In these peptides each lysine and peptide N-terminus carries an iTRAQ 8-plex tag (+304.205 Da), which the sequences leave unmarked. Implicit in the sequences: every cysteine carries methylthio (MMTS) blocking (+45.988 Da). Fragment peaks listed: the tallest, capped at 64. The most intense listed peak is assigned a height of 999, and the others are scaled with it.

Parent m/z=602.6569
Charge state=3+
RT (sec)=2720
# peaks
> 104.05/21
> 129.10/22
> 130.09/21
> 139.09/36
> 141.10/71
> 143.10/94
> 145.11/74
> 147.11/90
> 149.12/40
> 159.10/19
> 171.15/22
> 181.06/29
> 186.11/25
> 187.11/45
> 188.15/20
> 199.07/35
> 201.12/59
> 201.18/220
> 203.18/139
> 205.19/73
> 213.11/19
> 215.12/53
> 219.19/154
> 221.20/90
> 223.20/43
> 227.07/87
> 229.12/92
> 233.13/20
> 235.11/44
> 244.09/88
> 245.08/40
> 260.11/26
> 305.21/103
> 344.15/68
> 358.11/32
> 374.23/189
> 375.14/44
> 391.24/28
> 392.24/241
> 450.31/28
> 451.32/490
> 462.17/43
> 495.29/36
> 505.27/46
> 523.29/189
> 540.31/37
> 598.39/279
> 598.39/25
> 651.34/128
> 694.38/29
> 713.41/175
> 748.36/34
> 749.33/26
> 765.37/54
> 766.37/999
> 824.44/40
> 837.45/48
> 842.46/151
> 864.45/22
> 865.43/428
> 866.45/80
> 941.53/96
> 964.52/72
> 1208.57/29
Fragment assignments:
| m/z | ion |
|---|---|
| 766.37 | b4 |
| 451.32 | y1 |
| 865.43 | b5 |
| 598.39 | y2 |
| 392.24 | b1 |
| 523.29 | b2 |
| 713.41 | y3 |
| 842.46 | y4 |
| 651.34 | b3 |
| 305.21 | cleaved tag |
| 941.53 | y5 |
| 229.12 | internal VE |
| 244.09 | internal QD |
| 227.07 | internal ED-H2O |
| 964.52 | b6 |
| 201.12 | internal VE-CO |
| 505.27 | b2-H2O |
| 245.08 | internal ED |
| 824.44 | y4-H2O |
| 495.29 | a2 |
| 748.36 | b4-H2O |
| 1208.57 | b8 |
| 260.11 | internal MQ |
| 749.33 | b4-NH3 |
| 104.05 | imm. M |
Candidate: SMQDVVEDFK
Assignment confidence: 0.99
Alternatives: none in contention
PTMs: only the fixed ones | Theoretical neutral mass: 1804.9491 Da | Matched intensity: 64% | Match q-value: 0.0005 | From protein: Keratin, type II cytoskeletal 7 (KRT7, P08729) | Protein's organism: Homo sapiens | Order not fixed by the main ion series: none

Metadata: Sample organism: Homo sapiens. Recorded for this sample: strain: Calu-3; material: cells. The proteins had been digested by trypsin. Instrument = TripleTOF 5600.